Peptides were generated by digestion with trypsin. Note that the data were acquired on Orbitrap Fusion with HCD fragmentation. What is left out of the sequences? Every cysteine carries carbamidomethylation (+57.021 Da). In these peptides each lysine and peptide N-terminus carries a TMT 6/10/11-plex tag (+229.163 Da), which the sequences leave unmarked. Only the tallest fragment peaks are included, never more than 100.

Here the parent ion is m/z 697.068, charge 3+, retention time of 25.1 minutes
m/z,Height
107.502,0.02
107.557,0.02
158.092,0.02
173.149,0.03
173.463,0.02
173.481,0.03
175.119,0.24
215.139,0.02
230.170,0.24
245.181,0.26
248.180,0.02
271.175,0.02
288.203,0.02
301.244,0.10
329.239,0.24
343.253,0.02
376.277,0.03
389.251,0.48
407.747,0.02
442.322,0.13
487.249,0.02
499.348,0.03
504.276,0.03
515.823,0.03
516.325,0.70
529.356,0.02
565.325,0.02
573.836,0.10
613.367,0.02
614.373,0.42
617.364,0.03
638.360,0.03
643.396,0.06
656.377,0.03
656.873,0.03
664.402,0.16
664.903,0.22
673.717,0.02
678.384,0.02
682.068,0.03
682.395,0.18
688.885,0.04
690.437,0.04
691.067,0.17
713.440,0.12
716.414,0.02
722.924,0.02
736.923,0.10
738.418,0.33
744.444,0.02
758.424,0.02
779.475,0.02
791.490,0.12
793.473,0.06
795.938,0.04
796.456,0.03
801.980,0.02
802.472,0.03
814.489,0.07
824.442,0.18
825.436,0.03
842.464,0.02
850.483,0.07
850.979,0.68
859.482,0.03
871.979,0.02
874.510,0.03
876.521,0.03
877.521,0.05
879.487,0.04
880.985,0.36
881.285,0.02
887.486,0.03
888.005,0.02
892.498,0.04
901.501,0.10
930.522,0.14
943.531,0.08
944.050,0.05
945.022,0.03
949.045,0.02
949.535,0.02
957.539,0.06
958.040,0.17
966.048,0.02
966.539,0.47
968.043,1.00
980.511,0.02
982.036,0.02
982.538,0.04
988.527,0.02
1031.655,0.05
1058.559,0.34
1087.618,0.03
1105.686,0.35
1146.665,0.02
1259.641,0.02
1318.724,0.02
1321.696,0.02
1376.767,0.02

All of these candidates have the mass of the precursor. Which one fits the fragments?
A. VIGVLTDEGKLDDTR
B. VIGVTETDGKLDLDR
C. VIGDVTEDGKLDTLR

C
Ion matches (b and y): 8 for A, 8 for B and 27 for C.

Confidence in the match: confident
Matched peaks: 158.092 y1-NH3 | 175.119 y1 | 215.139 TL internal | 230.170 tag ion | 271.175 y2-NH3 | 288.203 y2 | 301.244 a1 | 329.239 b1 | 389.251 y3 | 442.322 b2 | 487.249 y4-NH3 | 499.348 b3 | 504.276 y4 | 516.325 y7 2+ | 565.325 y8-NH3 2+ | 573.836 y8 2+ | 614.373 b4 | 617.364 y5 | 638.360 y9 2+ | 643.396 DGKL internal | 688.885 y10 2+ | 691.067 p-H2O 3+ | 713.440 b5 | 736.923 b10 2+ | 738.418 y11 2+ | 795.938 y12 2+ | 814.489 b6 | 824.442 y13 2+ | 842.464 b12-NH3 2+ | 850.979 b12 2+ | 871.979 y14-H2O 2+ | 880.985 y14 2+ | 892.498 b13-H2O 2+ | 901.501 b13 2+ | 943.531 b7 | 949.045 b14-H2O 2+ | 949.535 b14-NH3 2+ | 958.040 b14 2+ | 1058.559 b8 | 1146.665 y8 | 1376.767 y10